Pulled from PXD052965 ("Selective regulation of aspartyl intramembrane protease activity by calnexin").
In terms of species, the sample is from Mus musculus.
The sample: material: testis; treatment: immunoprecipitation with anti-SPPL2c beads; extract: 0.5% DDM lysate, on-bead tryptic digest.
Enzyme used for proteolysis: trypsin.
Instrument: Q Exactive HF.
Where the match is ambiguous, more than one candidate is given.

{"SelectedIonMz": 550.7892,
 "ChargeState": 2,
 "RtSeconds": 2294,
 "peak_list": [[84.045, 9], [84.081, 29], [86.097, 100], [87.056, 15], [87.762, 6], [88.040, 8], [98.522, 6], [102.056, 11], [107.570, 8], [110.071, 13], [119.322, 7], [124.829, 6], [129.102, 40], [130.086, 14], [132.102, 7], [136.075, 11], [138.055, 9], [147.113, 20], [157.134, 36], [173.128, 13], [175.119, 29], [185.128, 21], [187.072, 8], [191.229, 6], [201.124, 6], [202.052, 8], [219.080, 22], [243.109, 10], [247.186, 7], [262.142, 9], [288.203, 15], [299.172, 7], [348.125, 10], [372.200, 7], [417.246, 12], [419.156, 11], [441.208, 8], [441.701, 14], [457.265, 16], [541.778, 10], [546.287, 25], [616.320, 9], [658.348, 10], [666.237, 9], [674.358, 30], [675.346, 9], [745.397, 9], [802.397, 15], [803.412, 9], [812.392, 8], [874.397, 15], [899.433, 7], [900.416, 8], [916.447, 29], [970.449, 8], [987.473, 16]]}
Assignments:
ion	m/z
y1	175.119
y2	288.203
y3	417.246
y4	546.287
y5	674.358
y6	802.397
y7	916.447
y8	987.473
b2	185.128
b3	299.172
y7-NH3	899.433
y8-NH3	970.449
a2	157.134
prec-H2O²⁺	541.778
int NQ	243.109
imm E-H2O	84.045
imm L/I	86.097
imm N	87.056
imm E	102.056
y6 iso1	803.412
Sequences that fit:
1. LANQQEEIR	0.99
Precursor error: +1.5 ppm
Intensity explained: 50%
Protein: Probable ubiquitin carboxyl-terminal hydrolase MINDY-4 (Mindy4, Q3UQI9)
Location: 693-701
Organism: Mus musculus
Precursor neutral mass: 1099.564 Da
Termini: one end was not made by the enzyme